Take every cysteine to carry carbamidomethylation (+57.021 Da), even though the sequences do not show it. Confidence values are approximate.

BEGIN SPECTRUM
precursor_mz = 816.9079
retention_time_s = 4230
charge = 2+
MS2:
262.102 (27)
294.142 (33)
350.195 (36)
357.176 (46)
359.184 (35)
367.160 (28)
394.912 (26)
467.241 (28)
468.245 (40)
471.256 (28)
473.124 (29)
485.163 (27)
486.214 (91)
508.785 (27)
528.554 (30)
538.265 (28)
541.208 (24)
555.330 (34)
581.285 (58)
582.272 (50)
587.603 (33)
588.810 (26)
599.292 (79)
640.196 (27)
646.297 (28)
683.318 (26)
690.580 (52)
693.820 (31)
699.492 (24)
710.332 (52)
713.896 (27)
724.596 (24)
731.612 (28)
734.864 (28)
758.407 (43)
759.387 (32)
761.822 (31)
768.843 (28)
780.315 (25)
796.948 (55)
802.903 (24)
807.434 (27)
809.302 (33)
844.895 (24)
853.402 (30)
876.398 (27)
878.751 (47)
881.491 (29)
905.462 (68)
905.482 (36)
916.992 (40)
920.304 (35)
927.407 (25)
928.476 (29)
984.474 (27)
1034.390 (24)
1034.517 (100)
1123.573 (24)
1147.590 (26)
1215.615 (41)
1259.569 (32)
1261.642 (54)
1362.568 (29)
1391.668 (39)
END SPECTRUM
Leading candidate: ELENLEFYTFLSK [high, 90%]
PTMs: none | Formula: C77H113N15O24 | Calculated mass: 1631.8083 Da | Share of listed intensity explained: 28% | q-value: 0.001 | Order not shown by the fragments: E1-E3, Y8-K13
Ions assigned: 758.407 y6, 905.482 y7 +F, 1034.517 y8 +E, 1147.590 y9 +L, 1261.642 y10 +N, 486.214 b4, 599.292 b5 +L, 581.285 b5-H2O, 582.272 b5-NH3, 710.332 b6-H2O, 357.176 int(LEN)

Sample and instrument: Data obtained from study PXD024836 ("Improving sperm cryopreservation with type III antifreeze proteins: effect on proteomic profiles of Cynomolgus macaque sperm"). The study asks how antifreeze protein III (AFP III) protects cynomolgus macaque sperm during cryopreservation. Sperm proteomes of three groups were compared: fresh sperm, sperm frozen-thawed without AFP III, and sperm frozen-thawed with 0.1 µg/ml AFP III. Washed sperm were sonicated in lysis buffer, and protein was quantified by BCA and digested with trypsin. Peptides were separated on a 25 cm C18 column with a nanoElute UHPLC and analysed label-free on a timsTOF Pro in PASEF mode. Protein cleavage by trypsin. MS/MS acquired on timsTOF Pro.